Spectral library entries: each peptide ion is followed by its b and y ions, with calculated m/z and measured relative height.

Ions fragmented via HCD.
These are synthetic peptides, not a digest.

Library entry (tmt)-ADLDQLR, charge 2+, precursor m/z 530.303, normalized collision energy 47
175.119 100 y1
288.203 11 y2
301.207 17 b1
416.234 81 b2
529.318 32 b3
531.289 5 y4
644.345 98 b4
759.400 5 y6
772.404 11 b5

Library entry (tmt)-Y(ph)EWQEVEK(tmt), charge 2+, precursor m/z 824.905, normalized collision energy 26
376.276 100 y1
473.200 30 b1
505.318 56 y2
602.242 43 b2
604.387 44 y3
733.429 31 y4
788.322 26 b3
861.488 25 y5
916.380 23 b4
1045.423 29 b5
1047.567 25 y6
1144.491 18 b6
1176.610 10 y7
1273.534 23 b7

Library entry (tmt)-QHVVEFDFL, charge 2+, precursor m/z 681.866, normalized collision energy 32
132.102 2 y1
279.170 13 y2
347.216 20 b4++
358.229 4 b1
394.197 1 y3
411.737 50 b5++
485.271 9 b6++
495.288 22 b2
542.785 100 b7++
594.356 27 b3
616.319 4 b8++
693.424 19 b4
822.467 13 b5
969.536 3 b6
1084.562 15 b7

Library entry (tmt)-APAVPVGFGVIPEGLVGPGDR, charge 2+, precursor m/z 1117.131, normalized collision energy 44
175.119 36 y1
290.146 2 y2
301.207 100 b1
398.260 36 b2
444.220 14 y4
469.297 91 b3
501.242 15 y5
568.366 35 b4
600.310 7 y6
713.394 3 y7
764.487 3 b6
770.416 29 y8
821.508 3 b7
899.458 1 y9
968.577 2 b8
996.511 25 y10
1025.598 4 b9
1109.595 6 y11
1208.663 2 y12
1265.685 8 y13
1412.753 2 y14
1469.775 9 y15
1568.843 3 y16
1665.896 14 y17
1933.054 3 y20

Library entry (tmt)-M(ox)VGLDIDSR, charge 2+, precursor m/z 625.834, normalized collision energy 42
175.119 14 y1
262.151 100 y2
377.206 3 b1
476.274 1 b2
490.262 15 y4
533.295 1 b3
605.289 1 y5
761.406 3 b5
775.394 4 y7
874.463 4 y8

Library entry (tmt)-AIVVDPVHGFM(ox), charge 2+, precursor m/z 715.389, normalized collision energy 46
166.053 15 y1
301.207 55 b1
313.122 4 y2
370.143 1 y3
414.291 87 b2
507.202 5 y4
513.360 86 b3
612.428 26 b4
727.455 100 b5
824.508 9 b6
923.576 8 b7

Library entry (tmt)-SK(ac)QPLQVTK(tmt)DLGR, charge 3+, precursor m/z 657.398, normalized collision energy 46
175.119 68 y1
232.140 14 y2
244.158 9 b2++
308.187 18 b3++
317.202 21 b1
345.224 100 y3
356.713 3 b4++
460.251 10 y4
487.308 62 b2
509.316 3 y7++
573.346 5 y8++
615.366 81 b3
678.414 4 y10++
712.419 4 b4
813.485 4 b10++
825.503 10 b5
918.557 5 y6
953.562 7 b6
1017.625 5 y7
1145.684 3 y8
1355.821 9 y10